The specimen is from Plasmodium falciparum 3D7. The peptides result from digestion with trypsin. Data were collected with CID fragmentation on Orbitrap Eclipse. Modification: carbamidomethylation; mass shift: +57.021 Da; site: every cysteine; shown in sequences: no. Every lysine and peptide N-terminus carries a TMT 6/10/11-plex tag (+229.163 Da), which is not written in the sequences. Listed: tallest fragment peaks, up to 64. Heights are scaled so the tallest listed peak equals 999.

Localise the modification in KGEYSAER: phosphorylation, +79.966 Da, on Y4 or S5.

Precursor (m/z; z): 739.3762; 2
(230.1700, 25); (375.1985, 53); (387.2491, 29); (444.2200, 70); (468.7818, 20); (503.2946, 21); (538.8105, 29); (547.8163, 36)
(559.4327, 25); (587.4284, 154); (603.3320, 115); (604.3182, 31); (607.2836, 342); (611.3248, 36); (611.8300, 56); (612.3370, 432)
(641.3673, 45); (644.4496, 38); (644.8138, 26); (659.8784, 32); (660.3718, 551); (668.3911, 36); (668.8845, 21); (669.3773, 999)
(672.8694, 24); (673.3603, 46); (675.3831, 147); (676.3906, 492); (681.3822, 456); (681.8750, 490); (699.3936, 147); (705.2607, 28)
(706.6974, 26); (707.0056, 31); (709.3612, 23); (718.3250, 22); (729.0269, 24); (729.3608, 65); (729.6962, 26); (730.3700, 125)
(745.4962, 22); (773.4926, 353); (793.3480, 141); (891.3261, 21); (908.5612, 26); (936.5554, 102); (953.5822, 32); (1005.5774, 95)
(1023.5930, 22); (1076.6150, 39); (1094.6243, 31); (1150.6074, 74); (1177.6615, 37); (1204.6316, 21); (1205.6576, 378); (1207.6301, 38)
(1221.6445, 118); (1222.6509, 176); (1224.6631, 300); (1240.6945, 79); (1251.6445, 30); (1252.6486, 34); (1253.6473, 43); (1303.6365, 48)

The peptide is KGEYS[Phospho]AER, with the modification on S5. What is seen for b4²⁺ at 468.7818 and b4 at 936.5554 fits S5 and does not fit Y4.

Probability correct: 99%
Peak assignments:
375.1985: y3
705.2607: y5
891.3261: y7
587.4284: b1
644.4496: b2
773.4926: b3
936.5554: b4
468.7818: b4²⁺
1303.6365: b7
444.2200: y4-H3PO4
607.2836: y5-H3PO4
793.3480: y7-H3PO4
1005.5774: b5-H3PO4
503.2946: b5-H3PO4²⁺
1076.6150: b6-H3PO4
538.8105: b6-H3PO4²⁺
1205.6576: b7-H3PO4
603.3320: b7-H3PO4²⁺
559.4327: a1
745.4962: a3
908.5612: a4
730.3700: precursor-H2O²⁺
230.1700: whole tag